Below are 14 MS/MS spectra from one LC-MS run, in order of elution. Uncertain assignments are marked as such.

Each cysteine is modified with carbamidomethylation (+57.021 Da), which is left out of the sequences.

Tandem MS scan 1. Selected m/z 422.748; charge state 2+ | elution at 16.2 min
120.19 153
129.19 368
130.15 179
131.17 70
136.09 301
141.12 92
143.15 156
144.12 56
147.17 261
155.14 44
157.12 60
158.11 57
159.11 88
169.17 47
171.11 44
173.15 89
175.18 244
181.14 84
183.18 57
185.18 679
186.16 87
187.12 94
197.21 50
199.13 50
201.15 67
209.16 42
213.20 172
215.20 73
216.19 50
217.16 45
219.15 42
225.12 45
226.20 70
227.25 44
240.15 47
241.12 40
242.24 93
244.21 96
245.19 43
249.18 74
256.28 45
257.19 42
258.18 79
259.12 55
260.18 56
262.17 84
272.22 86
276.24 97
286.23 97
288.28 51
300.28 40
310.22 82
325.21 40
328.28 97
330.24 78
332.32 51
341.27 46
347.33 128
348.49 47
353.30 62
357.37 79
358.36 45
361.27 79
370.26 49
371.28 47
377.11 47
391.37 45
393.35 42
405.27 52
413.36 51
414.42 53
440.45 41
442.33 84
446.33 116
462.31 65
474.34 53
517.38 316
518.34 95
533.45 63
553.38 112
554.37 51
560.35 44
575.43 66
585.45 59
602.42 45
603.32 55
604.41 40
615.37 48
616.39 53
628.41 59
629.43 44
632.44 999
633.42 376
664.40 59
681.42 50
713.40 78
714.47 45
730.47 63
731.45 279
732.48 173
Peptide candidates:
- IVDAVATR - strong, 95%
PTMs: none
Formula: C36H65N11O12
Marked peaks: y1-H2O (157.12), y1 (175.18), a2 (185.18), b2 (213.20), y2-H2O (258.18), y2 (276.24), a3 (300.28), b3-H2O (310.22), b3 (328.28), y3-NH3 (330.24), y3 (347.33), y4 (446.33), y5 (517.38), y5 13C (518.34), y6-NH3 (615.37), y6 (632.44), y6 13C (633.42), y7 (731.45), y7 13C (732.48)

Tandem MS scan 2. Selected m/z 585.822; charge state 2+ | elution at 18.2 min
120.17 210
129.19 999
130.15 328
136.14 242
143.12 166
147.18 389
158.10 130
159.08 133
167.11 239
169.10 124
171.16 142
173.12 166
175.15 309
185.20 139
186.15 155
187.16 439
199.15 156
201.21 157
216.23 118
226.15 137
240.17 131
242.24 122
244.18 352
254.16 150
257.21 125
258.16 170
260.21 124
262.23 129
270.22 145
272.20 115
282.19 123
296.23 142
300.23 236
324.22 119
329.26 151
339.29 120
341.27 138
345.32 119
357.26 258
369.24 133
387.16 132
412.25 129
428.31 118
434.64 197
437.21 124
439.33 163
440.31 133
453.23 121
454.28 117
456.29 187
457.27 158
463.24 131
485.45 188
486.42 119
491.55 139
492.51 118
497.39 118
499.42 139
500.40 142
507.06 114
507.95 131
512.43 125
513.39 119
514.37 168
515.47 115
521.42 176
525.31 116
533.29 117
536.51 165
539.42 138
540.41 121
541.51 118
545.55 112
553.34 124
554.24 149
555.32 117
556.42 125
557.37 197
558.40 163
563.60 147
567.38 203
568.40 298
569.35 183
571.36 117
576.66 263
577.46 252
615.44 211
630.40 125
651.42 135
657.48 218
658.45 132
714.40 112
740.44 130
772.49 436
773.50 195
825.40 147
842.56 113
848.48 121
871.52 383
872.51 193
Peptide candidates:
- EGIVDGDKPIK - very strong, 99%
PTMs: none
Formula: C51H87N13O18
Marked peaks: y1-H2O (129.19), y1 (147.18), a2 (159.08), b2-H2O (169.10), b2 (187.16), y2-H2O (242.24), y2 (260.21), a3 (272.20), b3-H2O (282.19), b3 (300.23), y3-H2O (339.29), y3 (357.26), y4 (485.45), b5 (514.37), b6-H2O (553.34), b6 (571.36), y6 (657.48), y7 (772.49), y7 13C (773.50), y8 (871.52), y8 13C (872.51)

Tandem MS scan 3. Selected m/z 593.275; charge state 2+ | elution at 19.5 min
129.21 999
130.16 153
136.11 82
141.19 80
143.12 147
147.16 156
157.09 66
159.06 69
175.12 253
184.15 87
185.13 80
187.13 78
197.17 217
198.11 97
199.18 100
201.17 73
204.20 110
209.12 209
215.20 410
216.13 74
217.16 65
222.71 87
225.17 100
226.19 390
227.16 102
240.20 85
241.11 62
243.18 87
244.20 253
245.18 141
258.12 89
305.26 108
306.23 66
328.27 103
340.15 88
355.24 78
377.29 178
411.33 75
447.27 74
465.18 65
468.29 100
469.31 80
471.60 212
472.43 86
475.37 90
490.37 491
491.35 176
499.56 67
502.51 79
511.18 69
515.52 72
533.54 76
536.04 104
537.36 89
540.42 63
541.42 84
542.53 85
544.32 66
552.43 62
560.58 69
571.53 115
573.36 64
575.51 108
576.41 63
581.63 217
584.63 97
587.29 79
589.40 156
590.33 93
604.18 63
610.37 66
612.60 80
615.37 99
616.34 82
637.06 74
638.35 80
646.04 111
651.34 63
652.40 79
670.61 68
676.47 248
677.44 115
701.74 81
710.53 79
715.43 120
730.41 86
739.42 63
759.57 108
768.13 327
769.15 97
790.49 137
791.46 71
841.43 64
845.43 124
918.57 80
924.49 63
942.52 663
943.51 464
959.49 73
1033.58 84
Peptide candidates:
- DKPDDFYTGK - very strong, 99%
PTMs: none
Formula: C53H76N12O19
Marked peaks: y1-H2O (129.21), immonium Y (136.11), y1 (147.16), y2-NH3 (187.13), y2 (204.20), b2-H2O (226.19), b2 (244.20), y3 (305.26), y4 (468.29), y9++ (536.04), prec-H2O++ (584.63), y5 (615.37), y6 (730.41), y7 (845.43), y8-H2O (924.49), y8 (942.52), y8 13C (943.51)

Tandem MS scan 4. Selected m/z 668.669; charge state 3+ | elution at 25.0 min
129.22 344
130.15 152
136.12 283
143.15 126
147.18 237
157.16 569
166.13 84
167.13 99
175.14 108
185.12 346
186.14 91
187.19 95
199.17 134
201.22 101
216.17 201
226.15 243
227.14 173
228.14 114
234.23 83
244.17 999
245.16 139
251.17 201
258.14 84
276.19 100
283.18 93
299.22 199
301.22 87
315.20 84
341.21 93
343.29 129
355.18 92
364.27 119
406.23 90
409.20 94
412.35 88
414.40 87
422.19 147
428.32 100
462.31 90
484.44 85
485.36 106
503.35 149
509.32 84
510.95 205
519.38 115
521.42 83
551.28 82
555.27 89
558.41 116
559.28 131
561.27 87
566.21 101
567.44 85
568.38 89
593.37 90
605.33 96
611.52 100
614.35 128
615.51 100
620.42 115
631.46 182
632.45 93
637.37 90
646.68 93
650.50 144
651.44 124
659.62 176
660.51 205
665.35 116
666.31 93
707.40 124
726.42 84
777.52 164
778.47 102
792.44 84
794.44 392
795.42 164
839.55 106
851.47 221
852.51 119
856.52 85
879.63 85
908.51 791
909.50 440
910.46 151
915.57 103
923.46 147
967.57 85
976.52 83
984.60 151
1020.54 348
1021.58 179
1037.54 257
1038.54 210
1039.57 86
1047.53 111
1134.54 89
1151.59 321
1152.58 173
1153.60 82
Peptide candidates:
- IHLKVTYEPESSTGGEEK - very strong, 99%
PTMs: none
Formula: C87H138N22O32
Marked peaks: y1-H2O (129.22), immonium Y (136.12), y1 (147.18), b2 (251.17), y2 (276.19), b3 (364.27), y4 or y9++ (462.31), y10++ (510.95), y5 (519.38), y6 (620.42), y7 or y13++ (707.40), y8 (794.44), y8 13C (795.42), y9 (923.46), b8 (984.60), y10 (1020.54), y10 13C (1021.58)

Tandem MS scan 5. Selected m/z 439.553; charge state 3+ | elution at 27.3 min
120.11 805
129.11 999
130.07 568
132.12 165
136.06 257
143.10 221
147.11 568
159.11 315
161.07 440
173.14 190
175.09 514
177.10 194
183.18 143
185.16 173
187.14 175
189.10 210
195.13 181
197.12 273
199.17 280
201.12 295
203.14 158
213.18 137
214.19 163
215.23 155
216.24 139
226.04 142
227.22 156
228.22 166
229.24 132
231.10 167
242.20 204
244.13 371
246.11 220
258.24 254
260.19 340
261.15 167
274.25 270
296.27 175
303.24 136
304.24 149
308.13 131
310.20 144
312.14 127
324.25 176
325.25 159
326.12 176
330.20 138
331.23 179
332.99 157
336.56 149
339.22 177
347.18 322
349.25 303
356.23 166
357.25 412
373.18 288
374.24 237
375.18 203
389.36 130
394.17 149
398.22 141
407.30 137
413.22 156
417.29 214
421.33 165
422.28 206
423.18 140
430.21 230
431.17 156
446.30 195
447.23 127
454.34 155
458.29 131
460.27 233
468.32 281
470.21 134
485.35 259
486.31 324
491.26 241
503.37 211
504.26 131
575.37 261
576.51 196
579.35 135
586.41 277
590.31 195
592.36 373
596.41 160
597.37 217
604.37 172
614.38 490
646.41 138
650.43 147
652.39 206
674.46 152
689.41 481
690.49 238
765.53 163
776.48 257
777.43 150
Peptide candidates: unassigned

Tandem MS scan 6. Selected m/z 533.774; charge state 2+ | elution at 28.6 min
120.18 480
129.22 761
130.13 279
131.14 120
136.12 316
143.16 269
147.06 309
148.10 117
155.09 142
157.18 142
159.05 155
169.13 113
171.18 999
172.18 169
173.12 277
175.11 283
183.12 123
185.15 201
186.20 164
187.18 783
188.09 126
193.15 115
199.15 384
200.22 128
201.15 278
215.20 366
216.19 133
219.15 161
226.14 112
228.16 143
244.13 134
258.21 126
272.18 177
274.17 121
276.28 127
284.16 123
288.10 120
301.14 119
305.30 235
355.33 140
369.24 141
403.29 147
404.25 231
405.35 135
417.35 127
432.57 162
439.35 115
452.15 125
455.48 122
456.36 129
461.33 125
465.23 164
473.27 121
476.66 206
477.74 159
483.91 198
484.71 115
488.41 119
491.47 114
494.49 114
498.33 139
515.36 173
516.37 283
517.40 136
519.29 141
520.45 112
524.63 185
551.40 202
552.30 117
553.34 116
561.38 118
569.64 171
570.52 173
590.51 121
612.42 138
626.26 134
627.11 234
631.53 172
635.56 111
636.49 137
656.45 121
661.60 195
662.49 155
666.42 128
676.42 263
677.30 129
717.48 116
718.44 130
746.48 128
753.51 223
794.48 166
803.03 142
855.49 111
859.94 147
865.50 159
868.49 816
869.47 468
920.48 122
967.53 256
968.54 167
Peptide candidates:
- VVDSFDVSAK - very strong, 99%
PTMs: none
Formula: C47H75N11O17
Marked peaks: immonium F (120.18), y1-H2O (129.22), y1 (147.06), a2 (171.18), b2 (199.15), y2-NH3 (201.15), y3 (305.30), y4 (404.25), y5 (519.29), y6 (666.42), y7 (753.51), y8 (868.49), y8 13C (869.47), b9 (920.48), y9 (967.53), y9 13C (968.54)

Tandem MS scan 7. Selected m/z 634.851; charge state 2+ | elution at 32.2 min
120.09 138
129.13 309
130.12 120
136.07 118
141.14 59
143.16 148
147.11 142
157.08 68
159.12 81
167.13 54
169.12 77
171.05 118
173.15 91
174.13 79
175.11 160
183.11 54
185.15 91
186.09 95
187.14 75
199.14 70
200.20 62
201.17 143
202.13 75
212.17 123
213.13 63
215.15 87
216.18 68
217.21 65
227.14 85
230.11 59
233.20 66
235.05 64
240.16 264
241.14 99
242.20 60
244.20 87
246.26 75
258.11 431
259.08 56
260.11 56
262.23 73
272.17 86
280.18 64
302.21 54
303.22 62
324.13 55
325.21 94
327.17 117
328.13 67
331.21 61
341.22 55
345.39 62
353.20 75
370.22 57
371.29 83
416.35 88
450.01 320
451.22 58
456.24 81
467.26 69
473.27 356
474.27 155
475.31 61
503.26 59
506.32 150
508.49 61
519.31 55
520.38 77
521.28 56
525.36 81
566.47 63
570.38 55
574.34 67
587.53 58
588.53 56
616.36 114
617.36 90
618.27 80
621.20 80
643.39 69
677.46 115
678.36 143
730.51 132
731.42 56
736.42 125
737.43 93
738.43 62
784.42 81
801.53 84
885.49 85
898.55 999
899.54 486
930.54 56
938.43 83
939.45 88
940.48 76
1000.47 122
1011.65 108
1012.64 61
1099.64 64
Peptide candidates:
- EQIPASQLVQR - very strong, 98%
PTMs: none
Formula: C54H93N17O18
Marked peaks: y1-H2O (157.08), y1 (175.11), a2 (230.11), b2-H2O (240.16), b2 (258.11), y2 (303.22), b3-H2O (353.20), b3 (371.29), y8++ (450.01), y9++ (506.32), y5 (643.39), y6 (730.51), y6 13C (731.42), b7-H2O (736.42), y7-NH3 (784.42), y7 (801.53), y8 (898.55), y8 13C (899.54), y9 (1011.65), y9 13C (1012.64)

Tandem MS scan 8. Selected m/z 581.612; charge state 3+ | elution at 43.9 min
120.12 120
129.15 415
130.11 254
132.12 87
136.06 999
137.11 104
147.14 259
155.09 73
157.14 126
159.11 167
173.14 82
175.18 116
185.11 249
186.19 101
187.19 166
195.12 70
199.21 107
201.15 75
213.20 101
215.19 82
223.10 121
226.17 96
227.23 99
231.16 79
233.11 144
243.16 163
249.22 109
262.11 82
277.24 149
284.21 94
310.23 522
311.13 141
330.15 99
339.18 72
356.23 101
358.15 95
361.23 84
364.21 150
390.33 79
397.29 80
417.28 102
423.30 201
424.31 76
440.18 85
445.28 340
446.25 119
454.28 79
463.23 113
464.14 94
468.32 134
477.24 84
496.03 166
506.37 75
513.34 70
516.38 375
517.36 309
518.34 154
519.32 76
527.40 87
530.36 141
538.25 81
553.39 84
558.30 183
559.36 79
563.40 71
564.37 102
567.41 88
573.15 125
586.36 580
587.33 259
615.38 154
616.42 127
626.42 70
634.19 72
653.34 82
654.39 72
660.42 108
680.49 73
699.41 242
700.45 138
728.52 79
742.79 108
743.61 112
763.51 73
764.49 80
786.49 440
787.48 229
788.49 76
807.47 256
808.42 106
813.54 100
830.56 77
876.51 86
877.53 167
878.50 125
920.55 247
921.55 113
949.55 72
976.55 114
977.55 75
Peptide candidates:
- EEPGDNEYEILHGLK - moderate, 75%
Marked peaks: y1-H2O (129.15), immonium Y (136.06), y1 (147.14), a2 (231.16), b3 (356.23), y4 (454.28), y5 (567.41), y6 (680.49), y13++ or b13++ (742.79), y14++ (807.47)

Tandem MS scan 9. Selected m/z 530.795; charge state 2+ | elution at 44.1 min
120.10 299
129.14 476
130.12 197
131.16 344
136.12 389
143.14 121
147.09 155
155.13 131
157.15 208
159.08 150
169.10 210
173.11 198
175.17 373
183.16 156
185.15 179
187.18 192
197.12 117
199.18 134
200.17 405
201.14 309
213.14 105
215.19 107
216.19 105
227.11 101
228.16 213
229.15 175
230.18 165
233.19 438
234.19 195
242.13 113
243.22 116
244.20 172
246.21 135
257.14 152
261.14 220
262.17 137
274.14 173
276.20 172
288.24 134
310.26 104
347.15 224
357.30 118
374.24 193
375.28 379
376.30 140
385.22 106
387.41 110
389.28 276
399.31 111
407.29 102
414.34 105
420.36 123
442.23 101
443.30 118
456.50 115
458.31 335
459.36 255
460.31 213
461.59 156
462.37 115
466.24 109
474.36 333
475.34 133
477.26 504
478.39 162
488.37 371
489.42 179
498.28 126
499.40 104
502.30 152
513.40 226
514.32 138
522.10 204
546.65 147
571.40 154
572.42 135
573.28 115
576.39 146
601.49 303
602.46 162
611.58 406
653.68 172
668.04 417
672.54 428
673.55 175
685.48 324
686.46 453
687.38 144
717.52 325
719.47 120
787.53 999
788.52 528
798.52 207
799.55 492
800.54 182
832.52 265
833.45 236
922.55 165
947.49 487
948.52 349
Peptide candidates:
- LCDALISIR - very strong, 99%
PTMs: only the fixed ones
Formula: C45H81N13O14S
Marked peaks: y1-H2O (157.15), y1 (175.17), a2 (246.21), b2 (274.14), y2 (288.24), y3-H2O (357.30), y3 (375.28), b3 (389.28), b4-H2O (442.23), y8++ (474.36), y4 (488.37), prec-H2O++ (522.10), y5 (601.49), y6 (672.54), y6 13C (673.55), b6 (686.46), b6 13C (687.38), y7 (787.53), y7 13C (788.52), y8 (947.49), y8 13C (948.52)

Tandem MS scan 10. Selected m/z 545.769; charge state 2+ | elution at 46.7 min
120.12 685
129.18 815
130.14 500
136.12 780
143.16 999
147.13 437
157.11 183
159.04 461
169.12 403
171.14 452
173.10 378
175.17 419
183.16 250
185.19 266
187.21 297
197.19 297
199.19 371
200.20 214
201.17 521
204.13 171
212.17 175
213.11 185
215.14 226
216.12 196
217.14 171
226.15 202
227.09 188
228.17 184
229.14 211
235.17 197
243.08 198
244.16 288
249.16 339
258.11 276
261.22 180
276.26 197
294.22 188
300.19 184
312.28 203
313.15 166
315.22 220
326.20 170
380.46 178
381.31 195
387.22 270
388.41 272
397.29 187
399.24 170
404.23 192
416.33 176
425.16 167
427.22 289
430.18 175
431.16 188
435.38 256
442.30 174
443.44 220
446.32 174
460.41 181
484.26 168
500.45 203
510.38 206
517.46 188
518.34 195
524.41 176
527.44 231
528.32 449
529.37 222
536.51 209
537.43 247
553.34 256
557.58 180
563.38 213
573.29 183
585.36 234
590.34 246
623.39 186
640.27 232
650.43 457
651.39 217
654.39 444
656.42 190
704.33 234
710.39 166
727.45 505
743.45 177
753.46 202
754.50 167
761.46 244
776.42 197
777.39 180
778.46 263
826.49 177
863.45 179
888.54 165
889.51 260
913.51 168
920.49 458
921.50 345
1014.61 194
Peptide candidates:
- GLGSWWQEK - very strong, 98%
PTMs: none
Formula: C51H71N13O14
Marked peaks: y1-H2O (129.18), a2 (143.16), y1 (147.13), immonium W (159.04), b2 (171.14), y2 (276.26), b4 (315.22), y3-NH3 (387.22), y3 (404.23), y8++ (517.46), y4 (590.34), y5 (776.42), y6 (863.45), y7 (920.49), y7 13C (921.50)

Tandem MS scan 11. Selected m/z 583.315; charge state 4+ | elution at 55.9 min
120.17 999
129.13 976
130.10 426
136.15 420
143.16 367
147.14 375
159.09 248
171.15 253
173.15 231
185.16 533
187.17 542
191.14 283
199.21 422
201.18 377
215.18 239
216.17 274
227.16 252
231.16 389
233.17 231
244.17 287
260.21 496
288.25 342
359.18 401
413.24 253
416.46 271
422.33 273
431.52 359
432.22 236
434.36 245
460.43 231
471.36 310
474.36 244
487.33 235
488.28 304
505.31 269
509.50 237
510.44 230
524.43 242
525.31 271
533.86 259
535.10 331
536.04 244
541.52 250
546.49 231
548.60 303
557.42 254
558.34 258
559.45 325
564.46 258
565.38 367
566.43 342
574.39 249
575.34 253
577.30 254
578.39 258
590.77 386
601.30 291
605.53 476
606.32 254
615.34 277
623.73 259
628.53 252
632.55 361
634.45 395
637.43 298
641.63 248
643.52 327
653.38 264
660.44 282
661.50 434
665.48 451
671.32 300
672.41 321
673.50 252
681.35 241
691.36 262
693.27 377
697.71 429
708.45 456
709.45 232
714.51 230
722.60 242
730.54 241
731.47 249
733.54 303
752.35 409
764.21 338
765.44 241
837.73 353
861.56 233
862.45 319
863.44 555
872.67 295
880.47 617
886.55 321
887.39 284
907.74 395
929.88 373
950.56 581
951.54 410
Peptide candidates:
- IIKHPDFNTNTVDYDIALLK - strong, 95%
PTMs: none
Formula: C107H168N26O32
Marked peaks: immonium F (120.17), y1-H2O (129.13), immonium Y (136.15), y1 (147.14), a2 (199.21), b2 (227.16), y2 (260.21), b9++ (533.86), y5 (557.42), b10++ (590.77), b11++ (641.63), y6 (672.41), b12++ or b18+++ (691.36), y8 (950.56), y8 13C (951.54)

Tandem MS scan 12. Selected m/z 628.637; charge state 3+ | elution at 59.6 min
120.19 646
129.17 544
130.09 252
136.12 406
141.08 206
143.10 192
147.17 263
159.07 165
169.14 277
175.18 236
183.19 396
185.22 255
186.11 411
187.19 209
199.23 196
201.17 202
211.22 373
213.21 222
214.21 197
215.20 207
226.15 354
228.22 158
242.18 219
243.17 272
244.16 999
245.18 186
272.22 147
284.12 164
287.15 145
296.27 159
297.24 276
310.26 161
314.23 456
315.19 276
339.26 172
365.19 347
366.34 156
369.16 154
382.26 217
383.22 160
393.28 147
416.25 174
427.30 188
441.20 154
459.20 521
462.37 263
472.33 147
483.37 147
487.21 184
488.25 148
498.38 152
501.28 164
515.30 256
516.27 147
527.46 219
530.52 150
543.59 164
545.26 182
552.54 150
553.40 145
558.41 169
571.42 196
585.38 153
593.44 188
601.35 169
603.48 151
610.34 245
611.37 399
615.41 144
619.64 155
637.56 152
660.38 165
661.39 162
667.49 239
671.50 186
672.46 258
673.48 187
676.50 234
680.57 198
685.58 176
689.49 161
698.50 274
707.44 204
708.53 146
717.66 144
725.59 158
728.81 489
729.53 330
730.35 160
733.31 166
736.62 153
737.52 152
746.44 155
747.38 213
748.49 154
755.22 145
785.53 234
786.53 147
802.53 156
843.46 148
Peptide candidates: no confident match

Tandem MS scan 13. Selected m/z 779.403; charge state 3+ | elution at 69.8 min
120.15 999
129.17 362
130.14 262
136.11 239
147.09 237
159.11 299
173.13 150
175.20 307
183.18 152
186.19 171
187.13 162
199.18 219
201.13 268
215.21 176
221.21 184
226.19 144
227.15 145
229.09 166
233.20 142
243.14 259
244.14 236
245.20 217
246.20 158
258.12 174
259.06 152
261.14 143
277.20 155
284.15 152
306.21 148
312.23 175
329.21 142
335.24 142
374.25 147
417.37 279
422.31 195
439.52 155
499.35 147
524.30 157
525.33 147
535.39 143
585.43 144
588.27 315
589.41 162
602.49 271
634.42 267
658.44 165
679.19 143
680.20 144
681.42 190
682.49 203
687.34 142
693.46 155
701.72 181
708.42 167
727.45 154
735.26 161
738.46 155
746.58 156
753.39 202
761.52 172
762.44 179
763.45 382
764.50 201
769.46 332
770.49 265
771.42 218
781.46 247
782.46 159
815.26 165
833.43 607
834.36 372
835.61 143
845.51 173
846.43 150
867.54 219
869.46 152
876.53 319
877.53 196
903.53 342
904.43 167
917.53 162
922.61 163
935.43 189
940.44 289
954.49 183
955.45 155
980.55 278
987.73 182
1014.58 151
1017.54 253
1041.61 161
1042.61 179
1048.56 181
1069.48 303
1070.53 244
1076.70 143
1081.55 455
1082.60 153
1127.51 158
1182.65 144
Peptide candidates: not identified

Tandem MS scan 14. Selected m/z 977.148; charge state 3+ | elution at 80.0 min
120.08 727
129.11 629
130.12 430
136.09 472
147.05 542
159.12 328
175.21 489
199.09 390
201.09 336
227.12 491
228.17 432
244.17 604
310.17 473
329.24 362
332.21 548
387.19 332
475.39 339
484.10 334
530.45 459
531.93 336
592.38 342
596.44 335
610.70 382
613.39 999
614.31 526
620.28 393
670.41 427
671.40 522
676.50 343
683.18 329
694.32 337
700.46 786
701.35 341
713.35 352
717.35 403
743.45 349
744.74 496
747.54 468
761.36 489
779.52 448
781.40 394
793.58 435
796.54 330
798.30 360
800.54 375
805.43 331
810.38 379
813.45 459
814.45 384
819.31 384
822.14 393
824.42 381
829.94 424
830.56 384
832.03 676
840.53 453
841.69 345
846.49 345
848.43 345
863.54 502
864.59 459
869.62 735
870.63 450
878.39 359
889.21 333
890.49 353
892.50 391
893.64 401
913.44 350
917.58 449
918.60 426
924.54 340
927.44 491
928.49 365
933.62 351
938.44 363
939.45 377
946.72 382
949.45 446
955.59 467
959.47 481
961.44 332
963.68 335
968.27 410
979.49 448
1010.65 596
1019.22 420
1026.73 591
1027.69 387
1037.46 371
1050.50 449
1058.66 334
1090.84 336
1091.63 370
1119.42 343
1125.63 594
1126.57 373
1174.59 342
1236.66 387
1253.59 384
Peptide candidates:
- ISLSACLEAFASPETVQDFYSPAINAK - strong, 90%
PTMs: only the fixed ones
Formula: C131H201N31O43S
Marked peaks: immonium F (120.08), immonium Y (136.09), y1 (147.05), b2 (201.09), y3 (332.21), y6 (613.39), y6 13C (614.31), y7 (700.46), y7 13C (701.35), y15++ (840.53), y8 (863.54), y9 (1010.65), y10 (1125.63), y10 13C (1126.57), y11 (1253.59)

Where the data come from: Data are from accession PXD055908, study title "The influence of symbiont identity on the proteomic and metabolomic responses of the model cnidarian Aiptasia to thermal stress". Source organism: Exaiptasia diaphana. The study asks how the identity of the dinoflagellate symbiont (native Breviolum minutum versus non-native Symbiodinium microadriaticum or Durusdinium trenchii) shapes the host proteome and metabolome response of the anemone Aiptasia to heat stress. Inoculated anemones were kept at control temperature or ramped to 32 °C, with 5 replicate jars per symbiont and temperature, and the host fraction was analysed. Sample conditions: material: host tissue fraction (symbionts removed). Digestion was done with trypsin. Measured on Orbitrap Fusion Lumos (HCD). The fragment scans are low resolution (about ±0.5 m/z).